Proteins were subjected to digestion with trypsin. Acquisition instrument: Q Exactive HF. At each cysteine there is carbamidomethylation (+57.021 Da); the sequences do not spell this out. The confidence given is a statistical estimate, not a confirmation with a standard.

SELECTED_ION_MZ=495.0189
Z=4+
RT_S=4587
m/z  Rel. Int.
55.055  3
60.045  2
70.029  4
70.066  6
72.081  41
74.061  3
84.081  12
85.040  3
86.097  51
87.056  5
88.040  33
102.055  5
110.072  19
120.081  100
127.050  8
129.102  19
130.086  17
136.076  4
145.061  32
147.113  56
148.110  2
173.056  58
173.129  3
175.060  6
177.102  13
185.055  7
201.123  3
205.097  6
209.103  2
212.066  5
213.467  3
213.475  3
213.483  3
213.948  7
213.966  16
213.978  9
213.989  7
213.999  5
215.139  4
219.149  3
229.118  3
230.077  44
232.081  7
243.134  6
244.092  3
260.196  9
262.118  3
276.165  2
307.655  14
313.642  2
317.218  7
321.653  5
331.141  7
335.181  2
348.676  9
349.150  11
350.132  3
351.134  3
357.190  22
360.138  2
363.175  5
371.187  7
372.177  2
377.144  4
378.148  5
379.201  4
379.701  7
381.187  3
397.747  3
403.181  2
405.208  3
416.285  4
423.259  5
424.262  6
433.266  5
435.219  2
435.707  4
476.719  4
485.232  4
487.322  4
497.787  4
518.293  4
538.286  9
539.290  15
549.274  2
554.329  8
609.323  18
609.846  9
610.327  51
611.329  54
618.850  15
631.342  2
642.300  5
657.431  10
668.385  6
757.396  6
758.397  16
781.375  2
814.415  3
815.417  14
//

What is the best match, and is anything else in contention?
DKHNFVELEAHGLAVGLK
Match confidence: high

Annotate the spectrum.
147.113 (y1); 74.061 (y1++); 260.196 (y2); 317.218 (y3); 416.285 (y4); 487.322 (y5); 657.431 (y7); 397.747 (y8++); 433.266 (y9++); 497.787 (y10++); 554.329 (y11++); 618.850 (y12++); 668.385 (y13++); 381.187 (b3); 642.300 (b5); 321.653 (b5++); 371.187 (b6++); 435.707 (b7++); 129.102 (y1-H2O); 130.086 (y1-NH3); 609.846 (y12-H2O++); 363.175 (b3-H2O); 88.040 (a1); 201.123 (internal-VE-CO); 209.103 (internal-AH); 215.139 (internal-EL-CO); 229.118 (internal-VE); 243.134 (internal-EL); 262.118 (internal-NF); 372.177 (internal-ELE); 72.081 (imm. V); 84.081 (imm. K-NH3); 86.097 (imm. L/I); 87.056 (imm. N); 102.055 (imm. E); 110.072 (imm. H); 120.081 (imm. F)

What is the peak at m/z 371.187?
The peak at m/z 371.187 is assigned to b6++, which represents the first 6 residues (DKHNFV), charge 2+.

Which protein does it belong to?
2,3-bisphosphoglycerate-independent phosphoglycerate mutase (CNAG_06900, J9VL33), residues 59 to 76.